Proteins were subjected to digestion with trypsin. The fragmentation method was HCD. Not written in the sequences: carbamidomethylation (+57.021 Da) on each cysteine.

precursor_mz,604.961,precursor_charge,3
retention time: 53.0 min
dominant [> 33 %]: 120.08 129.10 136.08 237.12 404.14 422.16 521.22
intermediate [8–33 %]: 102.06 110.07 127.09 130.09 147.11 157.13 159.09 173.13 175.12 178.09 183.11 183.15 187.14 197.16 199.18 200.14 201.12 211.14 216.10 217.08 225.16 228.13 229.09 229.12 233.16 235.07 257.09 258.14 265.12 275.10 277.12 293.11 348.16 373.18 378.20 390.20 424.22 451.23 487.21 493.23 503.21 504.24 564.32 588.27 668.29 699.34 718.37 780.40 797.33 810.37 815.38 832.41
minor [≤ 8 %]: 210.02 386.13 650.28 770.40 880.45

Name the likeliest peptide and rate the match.
* [+42.0106]-YSEVFEAINITNNEK (0.99)

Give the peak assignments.
102.06,imm E
120.08,imm F
129.10,y1-H2O
130.09,y1-NH3
136.08,imm Y
147.11,y1
178.09,a1
200.14,int(IN-CO)
201.12,int(EV-CO)
216.10,int(TN)
217.08,int(SE)
228.13,int(IN)
229.09,int(NN)
229.12,int(EV)
258.14,y2-H2O
265.12,a2
275.10,b2-H2O
277.12,int(FE)
293.11,b2
348.16,int(FEA)
373.18,y3-NH3
390.20,y3
404.14,b3-H2O
422.16,b3
487.21,y4-NH3
493.23,a4
503.21,b4-H2O
504.24,y4
521.22,b4
588.27,y5-NH3
650.28,b5-H2O
668.29,b5
718.37,y6
797.33,b6
815.38,y7-NH3
832.41,y7